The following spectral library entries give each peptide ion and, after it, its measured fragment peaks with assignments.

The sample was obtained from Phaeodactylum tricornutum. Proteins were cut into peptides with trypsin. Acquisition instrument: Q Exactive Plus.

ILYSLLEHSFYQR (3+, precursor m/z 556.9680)
119.0488=6
120.0807=48 [imm. F]
129.1020=48
130.0856=8
136.0754=77 [imm. Y]
143.1172=9
145.0968=10
147.1126=11
158.0916=6 [y1-NH3]
159.0907=8
171.1120=6
171.1483=6
173.1281=22 [int(SL-CO)]
175.1185=35 [y1]
177.1017=10
183.1478=7
199.1799=100 [a2]
201.1227=25 [int(SL)]
204.1339=6
205.0966=14
215.1389=6 [int(LE-CO)]
216.0966=9
223.1062=14 [int(YS-CO)]
227.1746=33 [b2]
228.1698=12
233.0914=12 [int(YS-H2O)]
237.1223=11
243.1332=8 [int(LE)]
244.1283=6
244.1648=12
249.1593=14 [int(LY-CO)]
251.1018=23 [int(YS)]
267.1080=8 [int(EH)]
277.1531=9 [int(LY)]
314.2065=8 [int(SLL)]
322.1868=6
346.1748=35 [int(LYS-H2O)]
350.1337=7
364.1856=17 [int(LYS)]
410.1980=10 [y6-H2O 2+]
419.2022=22 [y6 2+]
466.2392=13 [y3]
474.7184=6 [y7-H2O 2+]
475.2198=7 [y7-H2O 2+ iso1]
483.7236=6 [y7 2+]
540.2664=14 [y8 2+]
596.8080=15 [y9 2+]
613.3074=19 [y4]
631.3196=6 [y10-H2O 2+]
640.3225=20 [y10 2+]
682.3300=6 [y5-H2O]
700.3391=65 [y5]
712.8472=6 [y11-H2O 2+]
721.8544=20 [y11 2+]
749.4157=6
778.3909=6 [y12 2+]
822.4255=6
837.3983=71 [y6]
848.4551=6
948.4249=9 [y7-H2O]
966.4394=66 [y7]
1079.5261=35 [y8]
1192.6118=8 [y9]
1279.6451=11 [y10]
Probability correct: 90%

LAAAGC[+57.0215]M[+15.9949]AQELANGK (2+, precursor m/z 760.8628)
110.0708=19
115.0860=10 [int(AA-CO)]
120.0800=18
129.1015=62 [y1-H2O]
130.0853=20 [y1-NH3]
133.0420=5 [imm. C(cam)]
136.0747=31
143.0806=23 [int(AA)]
143.1168=6
147.1117=33 [y1]
155.1169=6
157.1326=34 [a2]
158.0913=6 [int(AN-CO)]
159.0745=6
159.1113=8
171.1112=6
173.1268=26
175.1177=26
185.0913=7
185.1270=100 [b2]
186.0859=16 [int(AN)]
186.1232=6 [y2-H2O]
187.0691=5
199.0689=8
200.1015=7 [int(AQ)]
201.1219=8
204.1330=35 [y2]
211.1431=8
215.1375=17 [int(EL-CO)]
217.0796=5
242.1482=7
243.1322=40 [int(EL)]
244.0920=6
246.1540=6
256.1639=68 [b3]
271.1390=6 [int(AAAG)]
289.1579=9
299.2053=11
312.1511=33
318.1745=36 [y3]
330.1625=23
389.2105=35 [y4]
502.2961=37 [y5]
601.2651=5
630.2925=7
631.3352=24 [y6]
633.2831=5 [y12 2+]
648.2929=6
729.3394=9
742.3621=21 [y7-NH3]
752.3505=6 [prec-NH3 2+]
813.3995=6 [y8-NH3]
830.4278=40 [y8]
884.4449=6
891.3685=24
913.4661=10 [y9-CH4SO]
977.4558=20 [y9]
1002.4384=10
1059.4636=55
1077.4608=9
1130.5098=10 [y11-CH4SO]
1194.4937=22
1201.5479=7 [y12-CH4SO]
1259.5624=19
Probability correct: 99%

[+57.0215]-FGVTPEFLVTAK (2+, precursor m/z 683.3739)
143.1174=31
147.1121=22 [y1]
157.1329=20
159.0912=37
169.1329=12
171.1122=11
173.0915=9
173.1279=16
175.1184=34
177.1015=96 [a1]
183.1487=13
185.1279=17
185.1642=9
187.1434=10
189.1014=25
197.1277=20
200.1388=11 [y2-H2O]
201.1231=25 [y2-NH3]
211.1436=12
213.0868=10
215.1381=16
217.0969=15
226.1178=17
227.1016=14
228.1340=13
230.1126=100
234.1227=14 [a2]
235.1060=12
241.0923=10
244.1651=9
249.1585=17
258.1452=10 [int(GVT)]
262.1174=98 [b2]
288.2017=11
292.1270=12
297.1552=17
314.1712=12
318.1427=11
319.1963=12 [y3]
343.1978=11
361.1861=24 [b3]
368.2291=9
374.1689=15 [int(PEF)]
396.2239=23
418.2657=10 [y4]
462.2358=9 [b4]
487.2548=14 [int(PEFL)]
509.3121=11
511.2702=11
586.3234=10 [int(PEFLV)]
666.3895=10
687.3669=12 [int(PEFLVT)]
756.3737=9
855.4332=10
856.4384=10
889.4470=10
904.5134=50 [y8]
1005.5659=35 [y9]
1057.6809=12
1093.5227=11
1104.6238=13 [y10]
1112.5410=11
1161.6473=17 [y11]
1284.6417=10
Probability correct: 85%

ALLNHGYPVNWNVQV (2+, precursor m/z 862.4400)
120.0807=29
129.1021=28
130.0649=22
130.0861=10
136.0754=27 [imm. Y]
143.1176=15
147.1122=13
157.1333=10 [a2]
159.0912=64 [imm. W]
169.1328=8
173.1282=22
175.1186=22
183.1125=23
183.1485=8
185.1283=14 [b2]
186.1233=12
197.1277=11
201.1229=28
211.1072=8
213.0863=7
214.1180=15
228.1338=100 [y2-H2O]
229.1176=57 [y2-NH3]
246.1443=28 [y2]
257.1601=8
261.1547=7
272.1593=23
273.1353=11
284.1008=12
285.1552=9
301.1283=29
311.1708=18 [int(PVN)]
360.1532=8
400.1985=8 [int(VNW)]
415.1713=8 [int(NWN)]
481.2386=8
514.2414=7 [int(VNWN)]
521.3195=10 [a5]
549.3118=14 [b5]
557.3369=10
606.3354=20 [b6]
611.2930=13 [int(PVNWN)]
629.2839=7
682.3372=8
710.3643=10 [int(PVNWNV)]
741.4049=25 [a7]
752.3719=9 [b7-NH3]
758.3227=8
769.3964=86 [b7]
871.4110=8
965.5173=33 [b9]
999.4754=9
1000.4738=11
1079.5634=49 [b10]
1113.6466=7
1224.5853=8
1227.6221=13
1237.6401=8 [a11]
1265.6350=9 [b11]
1266.6411=9 [b11 iso1]
1379.6938=22 [b12]
1380.6803=15
1478.7759=10
1479.7500=7
Probability correct: 90%